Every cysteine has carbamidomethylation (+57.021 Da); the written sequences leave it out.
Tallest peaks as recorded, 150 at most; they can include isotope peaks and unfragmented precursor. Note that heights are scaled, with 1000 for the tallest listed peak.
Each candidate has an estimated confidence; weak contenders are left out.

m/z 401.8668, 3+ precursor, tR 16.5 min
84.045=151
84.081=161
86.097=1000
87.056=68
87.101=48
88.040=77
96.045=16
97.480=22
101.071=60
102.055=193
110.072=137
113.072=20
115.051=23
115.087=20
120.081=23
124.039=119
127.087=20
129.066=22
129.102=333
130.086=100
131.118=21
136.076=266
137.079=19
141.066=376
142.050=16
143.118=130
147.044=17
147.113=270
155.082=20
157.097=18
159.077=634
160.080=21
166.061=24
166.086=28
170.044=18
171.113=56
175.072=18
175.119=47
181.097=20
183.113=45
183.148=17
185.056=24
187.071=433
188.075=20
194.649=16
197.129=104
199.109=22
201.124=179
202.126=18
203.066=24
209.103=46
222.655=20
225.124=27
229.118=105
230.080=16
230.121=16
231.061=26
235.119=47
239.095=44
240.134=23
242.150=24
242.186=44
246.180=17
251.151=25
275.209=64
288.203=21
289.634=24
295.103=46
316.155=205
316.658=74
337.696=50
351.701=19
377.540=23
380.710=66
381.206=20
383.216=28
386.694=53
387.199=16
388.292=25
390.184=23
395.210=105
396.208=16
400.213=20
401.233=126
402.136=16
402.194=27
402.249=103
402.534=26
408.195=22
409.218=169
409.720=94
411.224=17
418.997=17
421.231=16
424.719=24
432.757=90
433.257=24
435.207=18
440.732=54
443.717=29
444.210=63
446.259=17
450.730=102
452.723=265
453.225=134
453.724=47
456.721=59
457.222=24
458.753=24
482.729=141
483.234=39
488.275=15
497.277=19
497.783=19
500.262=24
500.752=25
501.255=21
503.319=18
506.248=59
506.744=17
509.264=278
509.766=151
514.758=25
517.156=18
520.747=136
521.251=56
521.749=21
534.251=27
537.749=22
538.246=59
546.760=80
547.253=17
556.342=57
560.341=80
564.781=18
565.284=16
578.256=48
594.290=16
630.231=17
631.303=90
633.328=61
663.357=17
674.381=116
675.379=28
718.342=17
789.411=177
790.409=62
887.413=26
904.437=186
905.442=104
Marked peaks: imm(E-H2O) = 84.05, imm(K-NH3) = 84.08, imm(L/I) = 86.10, imm(N) = 87.06, imm(L/I) isotope = 87.10, imm(D) = 88.04, imm(E) = 102.06, y1-H2O = 129.10, y1-NH3 = 130.09, y1 = 147.11, a2 = 159.08, a2 isotope = 160.08, b2 = 187.07, b2 isotope = 188.08, y3++ = 194.65, int. LD-CO = 201.12, int. LD-CO isotope = 202.13, int. DD-CO = 203.07, int. LD = 229.12, int. LD isotope = 230.12, int. DD = 231.06, int. LK = 242.19, y2 = 275.21, y6++ = 337.70, y7-NH3++ = 386.69, y7-NH3++ isotope = 387.20, y3 = 388.29, y7++ = 395.21, y8-H2O++ = 443.72, y8-NH3++ = 444.21, y8++ = 452.72, y8++ isotope = 453.23, y8++ 2nd isotope = 453.72, y9-H2O++ = 500.26, y9-NH3++ = 500.75, y9-NH3++ isotope = 501.26, y4 = 503.32, y9++ = 509.26, y9++ isotope = 509.77, y5 = 560.34, y10-H2O++ = 564.78, y10-H2O++ isotope = 565.28, y6 = 674.38, y6 isotope = 675.38, y7 = 789.41, y7 isotope = 790.41, y8-NH3 = 887.41, y8 = 904.44, y8 isotope = 905.44
Rank 1: GELDDNGDLKK (confidence 0.99)
Mods: none; Formula: C49H82N14O21; Calculated mass: 1202.5779 Da; Error: +0.6 ppm; Bond coverage: 9 of 10; From protein: INO80 complex subunit B (INO80B, Q9C086); Location: 159-169

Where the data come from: The sample material stems from Homo sapiens. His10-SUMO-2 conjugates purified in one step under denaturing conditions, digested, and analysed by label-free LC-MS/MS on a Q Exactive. Recorded for this sample: strain: U2OS; extract: His10-SUMO-2 conjugate purification (denaturing). Protease for the digest: trypsin. These are HCD spectra.